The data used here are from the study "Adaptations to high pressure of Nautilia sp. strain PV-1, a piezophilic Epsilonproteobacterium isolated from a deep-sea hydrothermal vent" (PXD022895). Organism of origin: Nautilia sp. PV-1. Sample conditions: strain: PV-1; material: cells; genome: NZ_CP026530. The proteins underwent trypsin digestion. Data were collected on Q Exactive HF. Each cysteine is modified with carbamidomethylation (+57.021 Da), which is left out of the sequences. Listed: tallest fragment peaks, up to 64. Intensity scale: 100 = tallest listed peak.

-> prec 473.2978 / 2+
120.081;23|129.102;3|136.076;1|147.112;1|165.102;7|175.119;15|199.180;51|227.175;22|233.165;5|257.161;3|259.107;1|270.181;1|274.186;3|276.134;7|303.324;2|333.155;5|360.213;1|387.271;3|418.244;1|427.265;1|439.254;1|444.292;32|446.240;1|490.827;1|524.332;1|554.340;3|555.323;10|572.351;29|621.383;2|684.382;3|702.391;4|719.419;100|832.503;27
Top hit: ILFQGLVR
Certainty: 99%
Modified residues: none
Molecular formula: C45H76N12O10
Cleavages seen: 7 of 7
Observed mass: 944.581 Da
Order taken from the database: none
Interpreted peaks:
120.081;23 = imm. F|129.102;3 = ?|136.076;1 = ?|147.112;1 = ?|165.102;7 = ?|175.119;15 = y1|199.180;51 = a2|227.175;22 = b2|233.165;5 = ?|257.161;3 = y2-NH3|259.107;1 = ?|270.181;1 = int(GLV)|274.186;3 = y2|276.134;7 = int(FQ)|303.324;2 = ?|333.155;5 = int(FQG)|360.213;1 = y6 2+|387.271;3 = y3|418.244;1 = ?|427.265;1 = y4-NH3|439.254;1 = ?|444.292;32 = y4|446.240;1 = int(LFQG)|490.827;1 = ?|524.332;1 = ?|554.340;3 = ?|555.323;10 = y5-NH3|572.351;29 = y5|621.383;2 = ?|684.382;3 = ?|702.391;4 = y6-NH3|719.419;100 = y6|832.503;27 = y7